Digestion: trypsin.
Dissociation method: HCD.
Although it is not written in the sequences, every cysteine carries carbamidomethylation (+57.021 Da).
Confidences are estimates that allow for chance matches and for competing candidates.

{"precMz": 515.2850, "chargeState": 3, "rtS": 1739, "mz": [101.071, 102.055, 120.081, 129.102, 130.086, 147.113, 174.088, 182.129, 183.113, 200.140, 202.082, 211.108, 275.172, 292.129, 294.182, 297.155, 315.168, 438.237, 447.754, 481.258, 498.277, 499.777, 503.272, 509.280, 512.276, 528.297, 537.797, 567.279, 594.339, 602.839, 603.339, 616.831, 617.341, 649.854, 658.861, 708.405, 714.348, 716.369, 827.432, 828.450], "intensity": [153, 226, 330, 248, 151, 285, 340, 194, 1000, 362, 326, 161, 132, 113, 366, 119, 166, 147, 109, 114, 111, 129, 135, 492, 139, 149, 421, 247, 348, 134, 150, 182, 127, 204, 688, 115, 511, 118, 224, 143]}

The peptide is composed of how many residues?
The peptide has 12 residues.

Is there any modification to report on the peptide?
Nope.

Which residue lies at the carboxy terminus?
Lysine, i.e. K.

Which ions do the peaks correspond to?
{"a1": 101.071, "imm(E)": 102.055, "imm(F)": 120.081, "y1-H2O": 129.102, "y1-NH3": 130.086, "y1": 147.113, "a2": 200.140, "b2-NH3": 211.108, "y2": 294.182, "y7++": 481.258, "b8-H2O++": 499.777, "parent-H2O+++": 509.280, "y4": 528.297, "y8++": 537.797, "y9++": 594.339, "b10-H2O++": 616.831, "y10-H2O++": 649.854, "y10++": 658.861}

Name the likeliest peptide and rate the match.
QVEILNRYPHFK [secure]

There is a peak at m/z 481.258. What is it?
That's y7++ at m/z 481.258, in other words the last 7 residues (NRYPHFK), charge 2+.

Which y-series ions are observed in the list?
y1, y2, y4, y7, y8, y9 and y10.